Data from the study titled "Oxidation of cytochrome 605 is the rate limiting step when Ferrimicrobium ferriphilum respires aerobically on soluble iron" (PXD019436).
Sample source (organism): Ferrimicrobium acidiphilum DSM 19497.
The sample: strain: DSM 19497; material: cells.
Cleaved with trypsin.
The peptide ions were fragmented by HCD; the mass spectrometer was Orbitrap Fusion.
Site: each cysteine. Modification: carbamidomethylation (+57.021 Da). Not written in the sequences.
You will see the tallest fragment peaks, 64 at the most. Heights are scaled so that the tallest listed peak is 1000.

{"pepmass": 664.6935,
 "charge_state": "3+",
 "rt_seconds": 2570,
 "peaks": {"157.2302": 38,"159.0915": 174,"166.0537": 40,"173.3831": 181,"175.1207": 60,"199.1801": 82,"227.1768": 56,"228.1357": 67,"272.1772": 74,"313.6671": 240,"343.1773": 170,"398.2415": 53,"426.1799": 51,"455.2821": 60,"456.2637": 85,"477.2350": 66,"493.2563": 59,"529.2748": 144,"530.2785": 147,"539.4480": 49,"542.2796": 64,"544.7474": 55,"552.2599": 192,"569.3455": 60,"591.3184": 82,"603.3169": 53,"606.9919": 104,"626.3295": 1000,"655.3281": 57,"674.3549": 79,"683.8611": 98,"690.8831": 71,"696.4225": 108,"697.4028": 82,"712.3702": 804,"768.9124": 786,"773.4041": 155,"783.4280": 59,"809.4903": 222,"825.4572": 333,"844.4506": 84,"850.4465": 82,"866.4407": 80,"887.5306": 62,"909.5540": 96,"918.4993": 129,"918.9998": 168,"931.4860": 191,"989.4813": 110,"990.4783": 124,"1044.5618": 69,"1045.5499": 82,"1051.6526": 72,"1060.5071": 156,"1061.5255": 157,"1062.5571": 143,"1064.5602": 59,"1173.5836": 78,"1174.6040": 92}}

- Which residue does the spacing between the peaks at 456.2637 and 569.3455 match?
  The separation is 113.0818, consistent with leucine or isoleucine (L/I) at residue mass 113.0841.

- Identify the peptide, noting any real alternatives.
  GVWLLGGGAHLSGLAGELER
Match probability: 99%
Other possibilities: none found

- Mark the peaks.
  W immonium (159.0915), y1 (175.1207), int. LGG (228.1357), b3 (343.1773), b4 (456.2637), b5 (569.3455), y11^2 (591.3184), y5 (603.3169), y6 (674.3549), y14^2 (683.8611), y15^2 (712.3702), y16^2 (768.9124), y17^2 (825.4572), y8 (844.4506), y18^2 (918.4993), y18^2 M+1 (918.9998), y9 (931.4860), y10 (1044.5618)

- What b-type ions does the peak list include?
  b3, b4 and b5.

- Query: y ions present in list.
  y1, y5, y6, y8, y9, y10, y11, y14, y15, y16, y17 and y18.

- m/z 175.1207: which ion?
  The ion observed at m/z 175.1207 is y1. It represents the last residue (R), charge 1+.